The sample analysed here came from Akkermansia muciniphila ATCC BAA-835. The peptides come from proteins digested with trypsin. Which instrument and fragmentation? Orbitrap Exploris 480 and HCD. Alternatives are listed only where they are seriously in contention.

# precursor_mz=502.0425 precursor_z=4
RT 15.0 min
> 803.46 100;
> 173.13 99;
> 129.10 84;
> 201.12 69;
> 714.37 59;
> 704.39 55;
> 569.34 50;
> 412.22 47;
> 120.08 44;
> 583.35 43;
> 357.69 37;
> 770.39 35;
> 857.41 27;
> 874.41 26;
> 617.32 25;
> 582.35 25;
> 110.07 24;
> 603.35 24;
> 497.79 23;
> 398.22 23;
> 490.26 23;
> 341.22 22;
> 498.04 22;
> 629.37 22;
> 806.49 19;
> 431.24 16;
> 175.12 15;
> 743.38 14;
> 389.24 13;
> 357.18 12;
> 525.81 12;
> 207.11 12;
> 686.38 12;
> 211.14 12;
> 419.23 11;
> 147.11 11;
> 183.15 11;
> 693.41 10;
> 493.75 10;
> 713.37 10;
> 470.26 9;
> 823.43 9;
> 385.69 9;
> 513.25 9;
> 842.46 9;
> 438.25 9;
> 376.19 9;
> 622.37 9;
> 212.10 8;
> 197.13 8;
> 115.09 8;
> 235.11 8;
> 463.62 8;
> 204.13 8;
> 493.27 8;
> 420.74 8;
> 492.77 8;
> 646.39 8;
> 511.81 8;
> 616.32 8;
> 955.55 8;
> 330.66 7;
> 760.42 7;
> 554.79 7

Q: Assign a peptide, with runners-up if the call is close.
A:
1. KRTDKPNPLLKPWQQR 99%

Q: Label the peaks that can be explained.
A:
175.12	y1
431.24	y3
617.32	y4
714.37	y5
357.69	y5²⁺
842.46	y6
955.55	y7
583.35	y9²⁺
389.24	y9³⁺
629.37	b5
420.74	b7²⁺
525.81	b9²⁺
582.35	b10²⁺
646.39	b11²⁺
463.62	b12³⁺
412.22	b7-NH3²⁺
497.79	p-NH3⁴⁺
498.04	p-NH3⁴⁺ 13C
Further peaks fit a co-eluting peptide: TVVTLASQGK (2+, m/z 502.29): y1 147.11, b2 201.12, y2 204.13, y4 419.23, y5 490.26, y6 603.35, y7 704.39, y8 803.46